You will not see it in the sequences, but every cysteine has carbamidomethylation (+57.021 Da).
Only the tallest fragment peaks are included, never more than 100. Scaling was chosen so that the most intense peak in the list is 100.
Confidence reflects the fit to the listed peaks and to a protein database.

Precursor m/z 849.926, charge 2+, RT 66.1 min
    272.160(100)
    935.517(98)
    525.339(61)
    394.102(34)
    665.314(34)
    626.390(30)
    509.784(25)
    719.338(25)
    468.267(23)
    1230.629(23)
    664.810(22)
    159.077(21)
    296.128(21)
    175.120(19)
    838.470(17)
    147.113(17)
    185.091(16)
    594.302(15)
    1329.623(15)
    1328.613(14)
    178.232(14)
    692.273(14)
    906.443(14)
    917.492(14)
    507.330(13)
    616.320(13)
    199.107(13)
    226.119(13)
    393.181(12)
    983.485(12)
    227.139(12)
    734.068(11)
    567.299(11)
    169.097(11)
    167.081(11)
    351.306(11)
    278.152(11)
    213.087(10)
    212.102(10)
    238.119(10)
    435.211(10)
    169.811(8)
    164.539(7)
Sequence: SALVPDT(+79.97)PPDTPPALK, probability 99%
Calculated monoisotopic mass: 1697.8277 Da
Share of listed intensity explained: 67%
Backbone bonds with an ion: 8 of 15
Source protein: MAP7 domain-containing protein 1 (Map7d1, A2AJI0)
Position in protein: 43-58
Neutral mass: 1697.837 Da
Cleavage: one end was not made by the enzyme
Order not shown by the fragments: S1-A2, P5-T7, P9-D10, P12-L15
Fragment ions: 147.113 y1 | 159.077 b2 | 169.097 internal PA | 185.091 internal PD-CO | 199.107 internal TP | 213.087 internal PD | 272.160 b3 | 394.102 internal PDT(+79.97) | 468.267 y9^2 | 509.784 y10-H3PO4^2 | 525.339 y5 | 567.299 y11-H3PO4^2 | 626.390 y6 | 664.810 y12^2 | 665.314 y12^2 13C | 838.470 y8 | 935.517 y9 | 1230.629 y12-H3PO4 | 1328.613 y12 | 1329.623 y12 13C

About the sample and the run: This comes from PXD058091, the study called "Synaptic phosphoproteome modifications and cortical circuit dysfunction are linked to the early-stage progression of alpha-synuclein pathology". This sample is of Mus musculus origin. The sample: strain: C57; material: sensorimotor cortex homogenate; treatment: alpha-synuclein preformed fibrils; time: 3 months post-injection; extract: phosphopeptide enrichment (PolyMAC). The digest was prepared with trypsin. Recorded with HCD fragmentation (instrument: Orbitrap Fusion Lumos).